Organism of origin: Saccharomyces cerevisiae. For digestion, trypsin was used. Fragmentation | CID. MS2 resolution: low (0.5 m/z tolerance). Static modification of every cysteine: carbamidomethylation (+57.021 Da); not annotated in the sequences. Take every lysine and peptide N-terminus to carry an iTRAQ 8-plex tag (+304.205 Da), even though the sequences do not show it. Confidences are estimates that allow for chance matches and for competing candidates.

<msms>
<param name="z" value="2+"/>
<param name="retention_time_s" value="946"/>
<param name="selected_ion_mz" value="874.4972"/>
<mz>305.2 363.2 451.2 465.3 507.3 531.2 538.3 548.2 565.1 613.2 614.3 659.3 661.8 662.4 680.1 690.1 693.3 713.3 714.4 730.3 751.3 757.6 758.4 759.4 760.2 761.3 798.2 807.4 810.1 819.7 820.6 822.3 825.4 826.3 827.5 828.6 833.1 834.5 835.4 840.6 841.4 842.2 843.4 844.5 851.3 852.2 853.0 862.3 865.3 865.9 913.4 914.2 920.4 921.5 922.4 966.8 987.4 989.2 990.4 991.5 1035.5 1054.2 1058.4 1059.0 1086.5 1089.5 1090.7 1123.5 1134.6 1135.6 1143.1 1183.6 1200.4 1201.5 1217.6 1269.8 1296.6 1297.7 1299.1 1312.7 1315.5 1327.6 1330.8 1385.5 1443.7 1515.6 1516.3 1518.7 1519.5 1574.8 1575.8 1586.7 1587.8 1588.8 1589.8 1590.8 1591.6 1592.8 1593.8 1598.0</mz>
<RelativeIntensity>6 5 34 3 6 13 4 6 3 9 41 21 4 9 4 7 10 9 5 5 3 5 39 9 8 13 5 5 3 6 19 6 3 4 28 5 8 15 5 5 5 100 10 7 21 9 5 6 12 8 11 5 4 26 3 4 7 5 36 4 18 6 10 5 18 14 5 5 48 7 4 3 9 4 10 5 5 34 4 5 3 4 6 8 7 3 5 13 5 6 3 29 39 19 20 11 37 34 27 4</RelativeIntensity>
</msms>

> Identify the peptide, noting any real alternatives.
  PEQVYNVYK: 0.99

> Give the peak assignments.
y(1)+ at 451.2, b(2)+ at 531.2, y(2)+ at 614.3, b(3)+ at 659.3, y(3)+ at 713.3, y(3)+ 13C at 714.4, b(4)+ at 758.4, b(4)+ 13C at 759.4, y(4)+ at 827.5, y(4)+ 13C at 828.6, precursor-H2O++ at 865.3, b(5)+ at 921.5, b(5)+ 13C at 922.4, y(5)+ at 990.4, y(5)+ 13C at 991.5, b(6)+ at 1035.5, y(6)+ at 1089.5, y(6)+ 13C at 1090.7, b(7)+ at 1134.6, b(7)+ 13C at 1135.6, y(7)+ at 1217.6, b(8)+ at 1297.7

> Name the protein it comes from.
Fructose-bisphosphate aldolase (FBA1, P14540), residues 200 to 208.

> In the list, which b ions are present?
b2, b3, b4, b5, b6, b7 and b8.

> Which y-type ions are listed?
y1, y2, y3, y4, y5, y6 and y7.

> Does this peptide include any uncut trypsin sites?
No missed sites.